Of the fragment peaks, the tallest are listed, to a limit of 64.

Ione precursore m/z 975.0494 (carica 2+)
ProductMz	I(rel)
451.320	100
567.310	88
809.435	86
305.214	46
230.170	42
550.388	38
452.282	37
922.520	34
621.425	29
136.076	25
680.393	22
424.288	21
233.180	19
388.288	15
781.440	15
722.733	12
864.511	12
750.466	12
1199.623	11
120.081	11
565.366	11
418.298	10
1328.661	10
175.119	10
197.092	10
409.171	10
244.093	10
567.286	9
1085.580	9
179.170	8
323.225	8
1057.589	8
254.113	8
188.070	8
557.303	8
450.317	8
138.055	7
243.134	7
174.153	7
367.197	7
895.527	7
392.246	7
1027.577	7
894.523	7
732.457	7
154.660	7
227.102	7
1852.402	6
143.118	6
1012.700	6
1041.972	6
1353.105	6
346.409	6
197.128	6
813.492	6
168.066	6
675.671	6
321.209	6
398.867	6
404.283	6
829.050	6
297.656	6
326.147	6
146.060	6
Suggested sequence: [TMTpro]-FDLELYNEAVK[TMTpro]
Certainty: high
Other possibilities: none
Mods: a TMTpro tag on the N-terminus and a TMTpro tag on K11 | Monoisotopic mass: 1948.0803 Da | Share of listed intensity explained: 66% | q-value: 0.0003
Interpreted peaks:
ion	m/z
immonium F	120.08
immonium Y	136.08
LE internal	243.13
NE internal	244.09
tag ion	305.21
a1	424.29
y1	451.32
b1	452.28
y2	550.39
b2	567.31
y3	621.43
b3	680.39
y4-18	732.46
y4	750.47
a4	781.44
b4	809.44
y5	864.51
a5	894.52
a5 iso1	895.53
b5	922.52
y6	1027.58
a6	1057.59
b6	1085.58
b7	1199.62
b8	1328.66

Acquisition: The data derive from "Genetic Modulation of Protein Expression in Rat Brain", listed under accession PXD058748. The sample was prepared from Rattus norvegicus. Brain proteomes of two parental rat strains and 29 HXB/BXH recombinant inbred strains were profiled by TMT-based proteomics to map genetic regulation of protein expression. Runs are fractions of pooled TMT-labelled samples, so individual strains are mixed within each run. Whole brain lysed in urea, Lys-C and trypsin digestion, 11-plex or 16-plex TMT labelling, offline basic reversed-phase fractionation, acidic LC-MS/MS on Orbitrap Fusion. The sample: material: whole brain. Enzymatic digestion was performed using trypsin. Tandem mass spectra were obtained on Orbitrap Fusion by means of HCD fragmentation.